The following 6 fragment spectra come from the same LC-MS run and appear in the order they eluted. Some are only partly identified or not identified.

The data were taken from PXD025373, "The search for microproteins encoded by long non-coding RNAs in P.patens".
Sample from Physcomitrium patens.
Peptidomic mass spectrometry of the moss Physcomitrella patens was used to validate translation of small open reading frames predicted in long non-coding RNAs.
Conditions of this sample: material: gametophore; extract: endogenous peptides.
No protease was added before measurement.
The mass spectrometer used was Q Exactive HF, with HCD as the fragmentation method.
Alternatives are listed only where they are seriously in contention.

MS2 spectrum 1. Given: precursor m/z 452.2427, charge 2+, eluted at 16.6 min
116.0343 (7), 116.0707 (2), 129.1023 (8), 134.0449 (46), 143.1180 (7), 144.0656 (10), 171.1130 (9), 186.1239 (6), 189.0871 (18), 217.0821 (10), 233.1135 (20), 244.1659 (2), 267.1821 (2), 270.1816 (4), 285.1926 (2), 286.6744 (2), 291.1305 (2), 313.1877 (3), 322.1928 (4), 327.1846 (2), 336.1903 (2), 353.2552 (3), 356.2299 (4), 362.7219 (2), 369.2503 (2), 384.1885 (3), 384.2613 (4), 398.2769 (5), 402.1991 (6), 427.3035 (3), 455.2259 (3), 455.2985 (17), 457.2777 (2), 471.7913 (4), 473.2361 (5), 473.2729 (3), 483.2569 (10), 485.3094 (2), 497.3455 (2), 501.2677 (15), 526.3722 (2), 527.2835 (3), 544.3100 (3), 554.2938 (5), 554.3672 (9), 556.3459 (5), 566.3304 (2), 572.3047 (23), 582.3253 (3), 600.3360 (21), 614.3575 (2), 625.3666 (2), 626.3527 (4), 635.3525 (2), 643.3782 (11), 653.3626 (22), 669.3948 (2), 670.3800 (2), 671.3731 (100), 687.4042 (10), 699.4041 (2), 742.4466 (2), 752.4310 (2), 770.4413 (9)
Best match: DTGKVVAVD
Reliability: 95%
Peak identities:
y1-H2O	116.0343
y1	134.0449
int VA-CO	143.1180
int VA	171.1130
int GK	186.1239
a2	189.0871
b2	217.0821
y2	233.1135
int VVA	270.1816
int GKV	285.1926
b7-H2O²⁺	327.1846
b7²⁺	336.1903
int VVAV	369.2503
b4-H2O	384.1885
int GKVV	384.2613
int KVVA	398.2769
b4	402.1991
a5	473.2729
b5-H2O	483.2569
b5	501.2677
b6-H2O	582.3253
b6	600.3360
a7	643.3782
b7-H2O	653.3626
y7-H2O	669.3948
y7-NH3	670.3800
b7	671.3731
y7	687.4042
a8	742.4466
b8-H2O	752.4310
b8	770.4413

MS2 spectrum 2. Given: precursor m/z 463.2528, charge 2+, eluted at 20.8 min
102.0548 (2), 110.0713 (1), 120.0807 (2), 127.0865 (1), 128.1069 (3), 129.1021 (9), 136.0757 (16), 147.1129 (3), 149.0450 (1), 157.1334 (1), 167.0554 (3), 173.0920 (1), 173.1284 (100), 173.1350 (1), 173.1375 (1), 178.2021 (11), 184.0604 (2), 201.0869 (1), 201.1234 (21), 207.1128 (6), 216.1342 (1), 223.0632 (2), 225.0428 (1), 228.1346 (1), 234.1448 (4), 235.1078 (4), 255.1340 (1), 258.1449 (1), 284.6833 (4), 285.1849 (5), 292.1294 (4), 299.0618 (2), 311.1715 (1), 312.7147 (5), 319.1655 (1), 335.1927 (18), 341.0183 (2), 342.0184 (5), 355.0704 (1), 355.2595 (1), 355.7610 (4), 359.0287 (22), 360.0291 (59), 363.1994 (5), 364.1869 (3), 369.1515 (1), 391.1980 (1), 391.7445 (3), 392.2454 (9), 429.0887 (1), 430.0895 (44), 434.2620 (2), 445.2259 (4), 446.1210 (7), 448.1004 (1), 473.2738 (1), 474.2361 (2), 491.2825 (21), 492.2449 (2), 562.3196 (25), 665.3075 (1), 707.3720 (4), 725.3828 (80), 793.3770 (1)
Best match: SIYAGVTSK
Reliability: 99%
Peak identities:
y1-H2O	129.1021
imm. Y	136.0757
y1	147.1129
a2	173.1284
b2	201.1234
int YA-CO	207.1128
y2-H2O	216.1342
int AGV	228.1346
y2	234.1448
int YA	235.1078
int GVT	258.1449
int YAG	292.1294
y3	335.1927
y7²⁺	363.1994
b3	364.1869
int YAGV	391.1980
y4	434.2620
y5-H2O	473.2738
b5-H2O	474.2361
y5	491.2825
b5	492.2449
y6	562.3196
y7-H2O	707.3720
y7	725.3828

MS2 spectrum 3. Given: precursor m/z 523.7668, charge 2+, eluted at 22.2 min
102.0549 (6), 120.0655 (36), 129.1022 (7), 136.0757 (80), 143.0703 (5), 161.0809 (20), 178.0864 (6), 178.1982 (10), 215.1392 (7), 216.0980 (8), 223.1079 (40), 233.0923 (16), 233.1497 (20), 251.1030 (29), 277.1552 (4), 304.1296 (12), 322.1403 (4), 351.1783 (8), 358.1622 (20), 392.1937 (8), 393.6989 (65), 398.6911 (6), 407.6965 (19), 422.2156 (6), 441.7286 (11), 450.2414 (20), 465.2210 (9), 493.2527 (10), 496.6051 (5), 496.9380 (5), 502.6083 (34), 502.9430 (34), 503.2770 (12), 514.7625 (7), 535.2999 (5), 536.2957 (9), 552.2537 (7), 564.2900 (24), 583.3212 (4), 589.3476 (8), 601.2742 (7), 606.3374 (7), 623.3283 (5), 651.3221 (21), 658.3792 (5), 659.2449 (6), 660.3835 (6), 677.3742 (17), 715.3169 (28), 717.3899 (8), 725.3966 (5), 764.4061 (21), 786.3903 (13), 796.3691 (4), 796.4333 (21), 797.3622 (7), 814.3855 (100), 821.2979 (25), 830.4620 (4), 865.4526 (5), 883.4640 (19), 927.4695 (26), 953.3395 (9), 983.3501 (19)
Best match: YSAAAHNVLT
Reliability: 99%
Peak identities:
y1-H2O	102.0549
y1	120.0655
imm. Y	136.0757
y2-H2O	215.1392
a2	223.1079
b2-H2O	233.0923
y2	233.1497
b2	251.1030
b3-H2O	304.1296
b3	322.1403
int HNV	351.1783
b7²⁺	358.1622
b8-H2O²⁺	398.6911
b8²⁺	407.6965
int AHNV	422.2156
p-H2O²⁺	514.7625
y5	583.3212
b6	601.2742
b7	715.3169
y7	725.3966
a8	786.3903
b8-H2O	796.3691
y8	796.4333
b8-NH3	797.3622
b8	814.3855
y9-H2O	865.4526
y9	883.4640
b9	927.4695

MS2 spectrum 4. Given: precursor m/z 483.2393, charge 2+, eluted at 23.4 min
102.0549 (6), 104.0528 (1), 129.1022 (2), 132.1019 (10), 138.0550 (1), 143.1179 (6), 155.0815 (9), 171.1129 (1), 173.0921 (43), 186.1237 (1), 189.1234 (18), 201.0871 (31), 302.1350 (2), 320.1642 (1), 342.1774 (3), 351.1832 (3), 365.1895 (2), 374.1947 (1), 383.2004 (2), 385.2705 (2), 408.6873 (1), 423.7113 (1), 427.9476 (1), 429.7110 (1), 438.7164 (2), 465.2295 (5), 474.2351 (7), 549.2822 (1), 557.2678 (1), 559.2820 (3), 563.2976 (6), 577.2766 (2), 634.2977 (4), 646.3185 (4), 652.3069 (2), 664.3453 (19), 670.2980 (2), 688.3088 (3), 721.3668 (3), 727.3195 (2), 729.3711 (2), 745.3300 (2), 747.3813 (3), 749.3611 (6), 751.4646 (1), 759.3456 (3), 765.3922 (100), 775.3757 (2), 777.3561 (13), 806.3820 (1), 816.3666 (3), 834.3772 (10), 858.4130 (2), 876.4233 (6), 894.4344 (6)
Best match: AETTRSMGL
Reliability: 99%
Peak identities:
imm. E	102.0549
imm. M	104.0528
y1	132.1019
y2-H2O	171.1129
a2	173.0921
y2	189.1234
b2	201.0871
b3	302.1350
y3	320.1642
y7-H2O²⁺	374.1947
y7²⁺	383.2004
b8-H2O²⁺	408.6873
y8-H2O²⁺	438.7164
p-H2O²⁺	474.2351
b5	559.2820
y5	563.2976
b6	646.3185
y6	664.3453
y7-H2O	747.3813
a7	749.3611
b7-H2O	759.3456
y7	765.3922
b7	777.3561
a8	806.3820
b8-H2O	816.3666
b8	834.3772
y8-H2O	876.4233
y8	894.4344

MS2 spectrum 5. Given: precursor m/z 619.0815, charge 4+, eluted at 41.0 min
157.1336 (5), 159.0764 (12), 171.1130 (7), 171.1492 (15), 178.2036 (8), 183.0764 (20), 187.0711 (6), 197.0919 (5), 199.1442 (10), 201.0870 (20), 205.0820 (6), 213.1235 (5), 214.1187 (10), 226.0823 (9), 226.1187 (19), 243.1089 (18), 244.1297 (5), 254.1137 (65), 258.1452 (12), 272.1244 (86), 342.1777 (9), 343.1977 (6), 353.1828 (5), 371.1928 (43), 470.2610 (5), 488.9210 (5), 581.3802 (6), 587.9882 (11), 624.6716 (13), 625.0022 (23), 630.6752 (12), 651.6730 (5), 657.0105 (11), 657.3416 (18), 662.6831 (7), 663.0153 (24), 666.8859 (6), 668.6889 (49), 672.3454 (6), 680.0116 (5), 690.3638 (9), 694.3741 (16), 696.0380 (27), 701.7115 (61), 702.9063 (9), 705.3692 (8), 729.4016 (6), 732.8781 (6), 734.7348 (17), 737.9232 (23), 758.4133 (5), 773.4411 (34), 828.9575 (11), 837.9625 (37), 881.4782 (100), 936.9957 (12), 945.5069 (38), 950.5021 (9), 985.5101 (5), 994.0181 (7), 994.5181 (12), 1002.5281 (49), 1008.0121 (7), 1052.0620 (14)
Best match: (ac)-ASAVVNQSEAAAVRAPSKPVKTYS
Reliability: 90%
Peak identities:
int SA	159.0764
int AV	171.1130
int VV-CO	171.1492
b2-H2O	183.0764
int VV	199.1442
b2	201.0870
int VN	214.1187
int NQ	243.1089
a3	244.1297
b3-H2O	254.1137
int SAV	258.1452
b3	272.1244
int VNQ	342.1777
a4	343.1977
b4-H2O	353.1828
b4	371.1928
b5	470.2610
y17³⁺	587.9882
y18³⁺	630.6752
y12²⁺	666.8859
y19³⁺	668.6889
y6	694.3741
y20³⁺	701.7115
y21³⁺	734.7348
y14²⁺	737.9232
y22³⁺	758.4133
y15²⁺	773.4411
y16-H2O²⁺	828.9575
y16²⁺	837.9625
y17²⁺	881.4782
y18-NH3²⁺	936.9957
y18²⁺	945.5069
y19-NH3²⁺	994.0181
y19-NH3²⁺ 13C	994.5181
y19²⁺	1002.5281
y20²⁺	1052.0620

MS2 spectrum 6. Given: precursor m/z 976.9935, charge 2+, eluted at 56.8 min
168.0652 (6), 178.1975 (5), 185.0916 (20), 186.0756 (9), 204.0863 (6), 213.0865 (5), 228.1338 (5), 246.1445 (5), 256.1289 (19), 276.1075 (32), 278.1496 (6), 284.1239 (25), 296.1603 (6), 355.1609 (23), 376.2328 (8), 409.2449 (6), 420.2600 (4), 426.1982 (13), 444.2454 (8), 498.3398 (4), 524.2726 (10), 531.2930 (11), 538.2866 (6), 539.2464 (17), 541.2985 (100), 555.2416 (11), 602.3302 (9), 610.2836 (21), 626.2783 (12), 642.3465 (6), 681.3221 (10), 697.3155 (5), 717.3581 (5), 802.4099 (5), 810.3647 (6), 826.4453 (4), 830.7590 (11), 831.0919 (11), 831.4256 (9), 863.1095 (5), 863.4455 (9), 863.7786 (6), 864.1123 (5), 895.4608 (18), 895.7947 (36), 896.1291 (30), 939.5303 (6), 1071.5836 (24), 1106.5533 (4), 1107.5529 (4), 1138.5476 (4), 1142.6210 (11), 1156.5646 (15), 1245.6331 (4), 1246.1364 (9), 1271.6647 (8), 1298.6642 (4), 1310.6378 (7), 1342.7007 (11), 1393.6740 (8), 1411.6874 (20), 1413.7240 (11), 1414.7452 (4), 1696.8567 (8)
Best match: no peptide assigned